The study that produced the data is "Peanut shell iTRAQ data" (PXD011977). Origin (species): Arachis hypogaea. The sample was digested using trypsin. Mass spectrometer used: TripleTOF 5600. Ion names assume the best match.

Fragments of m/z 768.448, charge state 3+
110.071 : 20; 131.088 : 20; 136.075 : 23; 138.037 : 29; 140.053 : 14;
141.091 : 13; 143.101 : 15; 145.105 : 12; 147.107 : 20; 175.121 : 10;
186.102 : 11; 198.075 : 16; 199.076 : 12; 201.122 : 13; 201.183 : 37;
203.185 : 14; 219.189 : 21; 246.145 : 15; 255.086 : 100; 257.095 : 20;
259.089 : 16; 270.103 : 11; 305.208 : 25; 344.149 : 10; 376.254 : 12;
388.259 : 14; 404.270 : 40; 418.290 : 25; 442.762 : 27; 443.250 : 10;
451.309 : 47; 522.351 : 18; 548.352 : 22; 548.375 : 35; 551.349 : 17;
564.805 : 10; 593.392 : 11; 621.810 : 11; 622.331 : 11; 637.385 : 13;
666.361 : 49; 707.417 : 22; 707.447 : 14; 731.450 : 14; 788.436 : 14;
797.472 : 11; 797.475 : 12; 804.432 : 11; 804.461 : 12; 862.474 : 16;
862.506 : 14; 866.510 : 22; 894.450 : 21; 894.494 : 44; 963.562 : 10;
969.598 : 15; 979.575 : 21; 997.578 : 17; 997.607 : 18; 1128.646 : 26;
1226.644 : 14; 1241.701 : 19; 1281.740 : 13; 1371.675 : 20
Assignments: y1 (451.309), y2 (548.375), y4²⁺ (388.259), y6 (963.562), b1 (418.290), b4 (797.475), b5²⁺ (442.762), b6 (997.607), b7 (1128.646), b8 (1241.701), b5-H2O (866.510), b6-H2O (979.575), a6 (969.598), H immonium (110.071)
Peptide call: [iTRAQ8plex]-LLHESLMLVTSLNPK[iTRAQ8plex]
Probability: 0.99
Also possible: none close
PTMs: an iTRAQ 8-plex tag on the N-terminus and an iTRAQ 8-plex tag on K15 | Monoisotopic mass: 2302.3544 Da | Intensity explained: 25% | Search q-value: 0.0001 | Observed mass: 2302.322 Da | Order taken from the database: L2-E4, T10-S11, L12-N13